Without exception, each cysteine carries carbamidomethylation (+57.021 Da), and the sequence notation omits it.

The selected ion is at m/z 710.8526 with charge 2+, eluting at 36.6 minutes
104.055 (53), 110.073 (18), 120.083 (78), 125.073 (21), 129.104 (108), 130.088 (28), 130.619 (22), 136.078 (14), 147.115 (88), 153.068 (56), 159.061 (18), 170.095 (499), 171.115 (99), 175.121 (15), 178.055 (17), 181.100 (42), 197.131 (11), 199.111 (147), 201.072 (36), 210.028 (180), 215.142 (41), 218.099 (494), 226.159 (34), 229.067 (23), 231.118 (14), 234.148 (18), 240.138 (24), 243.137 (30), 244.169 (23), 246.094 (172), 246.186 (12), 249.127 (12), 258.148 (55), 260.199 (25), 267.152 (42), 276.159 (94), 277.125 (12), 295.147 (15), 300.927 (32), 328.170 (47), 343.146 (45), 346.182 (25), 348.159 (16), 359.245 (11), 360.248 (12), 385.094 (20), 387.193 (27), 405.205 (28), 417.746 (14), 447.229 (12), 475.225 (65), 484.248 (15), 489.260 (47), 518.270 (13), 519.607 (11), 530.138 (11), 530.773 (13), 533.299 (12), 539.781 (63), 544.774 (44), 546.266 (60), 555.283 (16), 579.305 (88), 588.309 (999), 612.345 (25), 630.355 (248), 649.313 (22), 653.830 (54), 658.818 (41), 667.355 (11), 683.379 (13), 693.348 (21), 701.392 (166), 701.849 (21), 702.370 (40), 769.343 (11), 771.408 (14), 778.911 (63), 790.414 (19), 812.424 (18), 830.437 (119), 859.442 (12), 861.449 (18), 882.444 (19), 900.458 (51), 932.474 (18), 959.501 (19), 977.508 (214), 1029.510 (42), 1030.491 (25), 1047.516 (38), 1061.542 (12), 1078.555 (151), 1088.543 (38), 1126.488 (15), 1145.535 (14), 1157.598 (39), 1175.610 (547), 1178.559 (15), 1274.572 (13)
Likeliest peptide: NMPTFEAPKEEK
Certainty: 99%
Runners-up: none found
Monoisotopic mass: 1419.6704 Da
Mass error: +14.2 ppm
Matched intensity: 72%
Bond coverage: 11 of 11
From protein: Tyrosine--tRNA ligase (tyrS, A0AAW9JQI6)
Peaks accounted for:
104.055: immonium M
120.083: immonium F
129.104: y1-H2O+
130.088: y1-NH3+
147.115: y1+
171.115: PT-CO internal
181.100: PT-H2O internal
199.111: PT internal
218.099: a2+
226.159: PK internal
229.067: b2-NH3+
231.118: TF-H2O internal
246.094: b2+
249.127: TF internal
258.148: y2-H2O+
276.159: y2+
277.125: FE internal
328.170: PTF-H2O internal
343.146: b3+
346.182: PTF internal
348.159: FEA internal
387.193: y3-H2O+
405.205: y3+
475.225: PTFE internal
484.248: PKEE internal
489.260: y8++
530.773: y9-H2O++
533.299: y4+
539.781: y9++
546.266: PTFEA internal
579.305: y10-H2O++
588.309: y10++
612.345: y5-H2O+
630.355: y5+
653.830: y11++
683.379: y6-H2O+
701.392: y6+
701.849: precursor-H2O++
812.424: y7-H2O+
830.437: y7+
959.501: y8-H2O+
977.508: y8+
1078.555: y9+
1145.535: b10+
1157.598: y10-H2O+
1175.610: y10+

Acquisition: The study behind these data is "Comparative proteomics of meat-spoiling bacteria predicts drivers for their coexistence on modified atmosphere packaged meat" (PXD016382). Protein digestion was performed with trypsin. MS/MS on Q Exactive HF-X, fragmentation by HCD.